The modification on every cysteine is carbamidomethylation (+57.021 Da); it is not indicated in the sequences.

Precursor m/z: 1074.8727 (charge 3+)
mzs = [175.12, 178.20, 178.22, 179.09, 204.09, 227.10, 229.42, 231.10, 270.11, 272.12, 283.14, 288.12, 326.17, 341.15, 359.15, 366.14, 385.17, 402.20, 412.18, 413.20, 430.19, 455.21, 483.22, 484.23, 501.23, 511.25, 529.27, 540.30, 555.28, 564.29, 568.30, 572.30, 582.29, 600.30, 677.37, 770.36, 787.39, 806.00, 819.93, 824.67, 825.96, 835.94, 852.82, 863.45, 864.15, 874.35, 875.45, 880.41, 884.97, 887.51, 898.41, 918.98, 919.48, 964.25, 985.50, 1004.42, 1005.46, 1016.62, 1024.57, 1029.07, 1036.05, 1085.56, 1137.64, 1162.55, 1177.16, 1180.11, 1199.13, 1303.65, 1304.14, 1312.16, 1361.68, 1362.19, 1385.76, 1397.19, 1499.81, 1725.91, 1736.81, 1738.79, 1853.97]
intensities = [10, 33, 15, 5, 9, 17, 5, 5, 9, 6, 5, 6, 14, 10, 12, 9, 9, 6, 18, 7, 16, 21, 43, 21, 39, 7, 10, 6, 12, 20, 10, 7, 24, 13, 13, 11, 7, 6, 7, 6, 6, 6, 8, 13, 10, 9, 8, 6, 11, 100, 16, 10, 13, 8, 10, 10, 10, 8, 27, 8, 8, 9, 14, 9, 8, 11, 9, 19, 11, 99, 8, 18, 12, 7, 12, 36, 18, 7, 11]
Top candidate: GTEAAAVPEVELSDQPENTFLHPIIQFNR
Assignment confidence: confident, 99%
Modifications: none
Elemental formula: C143H220N38O47
Calculated mass: 3221.5993 Da
Precursor error: -0.9 ppm
Intensity explained: 64%
Backbone bonds with an ion: 16 of 28
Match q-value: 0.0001
Neutral mass: 3221.596 Da
Order taken from the database: G1-E3, P8-E9, V10-D14, P16-E17, T19-F20, P23-I24, Q26-N28
Explained peaks:
y1 175.12
PE internal 227.10
TE internal 231.10
b3-18 270.11
EAA internal 272.12
b3 288.12
VPE internal 326.17
b4-18 341.15
b4 359.15
a5 402.20
b5-18 412.18
b5 430.19
PEVE internal 455.21
b6-18 483.22
b6 501.23
y4 564.29
PEVEL internal 568.30
a7 572.30
b7-18 582.29
b7 600.30
y5 677.37
y14(2+) 863.45
y7 887.51
y15-17(2+) 918.98
y15-17(2+) 13C 919.48
y8 1024.57
y9 1137.64
y20(2+) 1199.13
y22-17(2+) 1303.65
y22(2+) 1312.16
y23(2+) 1361.68
y23(2+) 13C 1362.19
y11 1385.76
y24(2+) 1397.19
y12 1499.81
y14 1725.91
y15 1853.97

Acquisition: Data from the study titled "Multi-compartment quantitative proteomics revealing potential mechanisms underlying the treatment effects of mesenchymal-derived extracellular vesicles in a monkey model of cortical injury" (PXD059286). organism=Macaca mulatta. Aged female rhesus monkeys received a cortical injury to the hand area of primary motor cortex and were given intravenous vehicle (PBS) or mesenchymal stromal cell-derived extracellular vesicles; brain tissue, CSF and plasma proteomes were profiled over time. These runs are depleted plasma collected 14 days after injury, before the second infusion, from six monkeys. Experimental condition: material: depleted plasma; health: cortical injury of primary motor cortex; time: 14 days after injury (before second infusion). Protease used: trypsin. The peptide ions were fragmented by HCD; the mass spectrometer was Orbitrap Fusion Lumos.